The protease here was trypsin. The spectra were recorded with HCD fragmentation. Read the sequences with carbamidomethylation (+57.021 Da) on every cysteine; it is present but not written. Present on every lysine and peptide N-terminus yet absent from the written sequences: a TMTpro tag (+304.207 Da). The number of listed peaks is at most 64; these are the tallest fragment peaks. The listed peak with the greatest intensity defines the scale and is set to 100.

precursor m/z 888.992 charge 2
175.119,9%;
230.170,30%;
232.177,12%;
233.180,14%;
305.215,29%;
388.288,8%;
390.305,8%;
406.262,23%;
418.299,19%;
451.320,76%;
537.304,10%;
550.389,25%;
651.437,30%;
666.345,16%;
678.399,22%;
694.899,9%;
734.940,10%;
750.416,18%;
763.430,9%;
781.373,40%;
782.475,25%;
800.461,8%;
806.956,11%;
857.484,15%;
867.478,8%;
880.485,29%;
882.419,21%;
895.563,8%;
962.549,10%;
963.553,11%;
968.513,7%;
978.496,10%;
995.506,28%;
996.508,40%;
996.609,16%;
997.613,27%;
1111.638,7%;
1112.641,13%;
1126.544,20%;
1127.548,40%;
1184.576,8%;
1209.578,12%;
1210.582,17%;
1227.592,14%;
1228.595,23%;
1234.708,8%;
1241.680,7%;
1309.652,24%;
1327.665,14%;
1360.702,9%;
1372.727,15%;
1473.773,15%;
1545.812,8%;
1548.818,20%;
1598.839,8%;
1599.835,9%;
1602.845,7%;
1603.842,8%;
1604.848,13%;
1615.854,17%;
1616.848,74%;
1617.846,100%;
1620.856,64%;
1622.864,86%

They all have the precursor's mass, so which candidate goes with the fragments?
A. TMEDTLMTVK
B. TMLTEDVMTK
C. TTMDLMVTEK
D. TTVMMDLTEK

The answer is TMEDTLMTVK, option A. Matching the b and y ions to the spectrum gives 15 for A, 6 for B, 2 for C and 2 for D.

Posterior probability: 0.99
Fragment matches: 451.32 [y1] | 550.39 [y2] | 651.44 [y3] | 782.48 [y4] | 895.56 [y5] | 996.61 [y6] | 1111.64 [y7] | 406.26 [b1] | 537.30 [b2] | 666.35 [b3] | 781.37 [b4] | 882.42 [b5] | 995.51 [b6] | 1126.54 [b7] | 1227.59 [b8] | 1209.58 [b8-H2O] | 880.49 [prec-NH3++] | 305.22 [tag ion] | 1210.58 [b8-H2O M+1]